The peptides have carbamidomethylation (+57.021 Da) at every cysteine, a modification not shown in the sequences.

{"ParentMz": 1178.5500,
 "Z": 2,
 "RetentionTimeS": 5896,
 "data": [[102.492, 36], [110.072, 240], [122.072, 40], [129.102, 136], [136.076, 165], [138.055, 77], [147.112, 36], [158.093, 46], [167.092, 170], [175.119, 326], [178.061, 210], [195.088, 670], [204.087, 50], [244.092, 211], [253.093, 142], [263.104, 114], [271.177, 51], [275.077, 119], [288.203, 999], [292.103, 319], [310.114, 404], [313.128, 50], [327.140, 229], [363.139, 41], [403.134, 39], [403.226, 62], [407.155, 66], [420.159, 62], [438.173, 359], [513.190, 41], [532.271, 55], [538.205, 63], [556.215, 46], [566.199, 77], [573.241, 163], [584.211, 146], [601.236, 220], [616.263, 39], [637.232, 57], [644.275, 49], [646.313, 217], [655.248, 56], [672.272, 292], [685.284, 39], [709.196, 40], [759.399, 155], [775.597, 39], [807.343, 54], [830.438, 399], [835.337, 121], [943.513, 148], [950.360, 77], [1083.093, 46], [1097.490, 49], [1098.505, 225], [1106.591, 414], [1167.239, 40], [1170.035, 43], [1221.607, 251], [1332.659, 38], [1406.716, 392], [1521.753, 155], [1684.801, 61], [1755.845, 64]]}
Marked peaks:
mz,ion
110.072,Imm-H
136.076,Imm-Y
158.093,y1-NH3
167.092,a2
175.119,y1
195.088,b2
244.092,int. DQ
253.093,int. HD
271.177,y2-NH3
288.203,y2
292.103,b3-H2O
310.114,b3
403.226,y3
407.155,int. DQY
420.159,b4-H2O
438.173,b4
532.271,y4
573.241,a5
584.211,b5-NH3
601.236,b5
644.275,a6
646.313,y5
655.248,b6-NH3
672.272,b6
759.399,y6
807.343,a7
830.438,y7
835.337,b7
943.513,y8
950.360,b8
1106.591,y9
1170.035,prec-NH3++
1221.607,y10
1406.716,y12
1521.753,y13
1684.801,y14
1755.845,y15
Suggested sequence: GHDQYAYDGKDYIALNEDLR
How sure: probable, 85%
Other candidates: GHN[Deamidated]QYAYDGKDYIALNEDLR (unlikely, 5%)
Molecular formula: C103H150N28O36; Monoisotopic mass: 2355.0768 Da; Explained intensity: 80%; Cleavages seen: 17 of 19; Precursor neutral mass: 2355.085 Da

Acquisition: Organism: Homo sapiens. Sample details: material: primary fibroblasts; treatment: untreated control; extract: cytoplasmic fraction; method: LC-MS/MS data-dependent, Q Exactive, label-free. The experiment used HCD for fragmentation.